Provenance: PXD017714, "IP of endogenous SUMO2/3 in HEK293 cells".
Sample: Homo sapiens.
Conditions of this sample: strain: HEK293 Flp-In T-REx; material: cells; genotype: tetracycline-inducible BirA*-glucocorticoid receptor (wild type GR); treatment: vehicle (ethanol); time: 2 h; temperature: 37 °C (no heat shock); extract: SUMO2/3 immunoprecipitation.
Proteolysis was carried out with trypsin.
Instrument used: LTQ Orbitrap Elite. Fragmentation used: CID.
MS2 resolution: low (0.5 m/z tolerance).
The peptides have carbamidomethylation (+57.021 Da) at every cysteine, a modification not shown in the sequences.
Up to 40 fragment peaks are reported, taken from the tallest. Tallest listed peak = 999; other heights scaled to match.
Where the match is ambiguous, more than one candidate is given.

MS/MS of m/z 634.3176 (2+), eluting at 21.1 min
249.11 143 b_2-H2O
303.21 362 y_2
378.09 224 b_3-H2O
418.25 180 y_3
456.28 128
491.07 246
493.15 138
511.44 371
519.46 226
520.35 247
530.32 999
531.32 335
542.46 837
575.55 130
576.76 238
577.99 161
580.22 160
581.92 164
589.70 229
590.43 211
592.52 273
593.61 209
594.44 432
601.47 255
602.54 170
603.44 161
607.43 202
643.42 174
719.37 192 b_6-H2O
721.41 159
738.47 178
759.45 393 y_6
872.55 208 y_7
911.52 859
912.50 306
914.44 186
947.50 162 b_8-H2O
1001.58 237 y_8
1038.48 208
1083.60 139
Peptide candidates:
  EHEIEVIDQR, 99%
Mods: none
Theoretical neutral mass: 1266.6204 Da
Precursor error: +0.2 ppm
Matched intensity: 19%
Bonds covered: 5 of 9
Protein: YEATS domain-containing protein 2 (YEATS2, Q9ULM3)